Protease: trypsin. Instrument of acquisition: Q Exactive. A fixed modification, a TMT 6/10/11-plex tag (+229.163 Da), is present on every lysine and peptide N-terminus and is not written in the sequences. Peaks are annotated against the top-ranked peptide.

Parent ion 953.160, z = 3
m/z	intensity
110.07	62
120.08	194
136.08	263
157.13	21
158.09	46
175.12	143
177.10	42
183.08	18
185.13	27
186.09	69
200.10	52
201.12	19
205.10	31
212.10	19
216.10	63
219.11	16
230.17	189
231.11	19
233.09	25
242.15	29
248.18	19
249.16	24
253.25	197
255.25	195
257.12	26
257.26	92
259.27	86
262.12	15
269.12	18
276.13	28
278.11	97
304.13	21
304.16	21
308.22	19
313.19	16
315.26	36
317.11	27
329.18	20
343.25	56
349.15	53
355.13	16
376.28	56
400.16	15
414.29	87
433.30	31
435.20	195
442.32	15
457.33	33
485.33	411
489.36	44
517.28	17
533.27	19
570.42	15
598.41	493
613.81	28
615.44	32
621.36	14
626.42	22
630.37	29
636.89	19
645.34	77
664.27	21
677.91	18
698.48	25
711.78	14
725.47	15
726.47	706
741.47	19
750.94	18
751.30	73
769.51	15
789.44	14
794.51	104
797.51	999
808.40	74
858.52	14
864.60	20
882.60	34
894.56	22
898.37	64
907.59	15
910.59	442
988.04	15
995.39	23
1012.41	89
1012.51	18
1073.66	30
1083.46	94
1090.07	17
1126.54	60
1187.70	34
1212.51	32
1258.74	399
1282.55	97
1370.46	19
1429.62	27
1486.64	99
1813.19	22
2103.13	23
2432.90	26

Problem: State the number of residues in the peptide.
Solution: Residue count: 24.

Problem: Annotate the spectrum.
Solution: 175.12: y1 +R, 304.16: y2 +E, 435.20: y3 +M, 664.27: y5 +ND, 751.30: y6 +S, 898.37: y7 +F, 1012.41: y8 +N, 1083.46: y9 +A, 1282.55: y11 +AQ, 1429.62: y12 +F, 1486.64: y13 +G, 343.25: b1 +L, 414.29: b2 +A, 485.33: b3 +A, 598.41: b4 +I, 726.47: b5 +Q, 797.51: b6 +A, 910.59: b7 +L, 1073.66: b8 +Y, 1187.70: b9 +N, 1258.74: b10 +A, 158.09: y1-NH3, 995.39: y8-NH3, 315.26: a1, 457.33: a3, 570.42: a4, 698.48: a5, 769.51: a6, 882.60: a7, 157.13: internal-AI-CO, 177.10: internal-GF-CO, 185.13: internal-AI, 186.09: internal-NA, 200.10: internal-QA, 205.10: internal-GF, 219.11: internal-FA, 242.15: internal-IQ, 262.12: internal-NF, 276.13: internal-GFA, 278.11: internal-YN, 313.19: internal-AIQ, 317.11: internal-SND, 349.15: internal-YNA, 120.08: immonium F, 136.08: immonium Y, 230.17: whole tag

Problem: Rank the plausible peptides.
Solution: {"LAAIQALYNALGFAQANFSNDMER": "99%"}
Likely also present: EASQYFGNVLSQFVTNLASATDITNLPAHLK, 4+, precursor 952.77. Ions: 376.28: y1, 489.36: y2, 517.28: b3, 626.42: y3, 645.34: b4, 794.51: y5, 808.40: b5, 907.59: y6, 1126.54: b8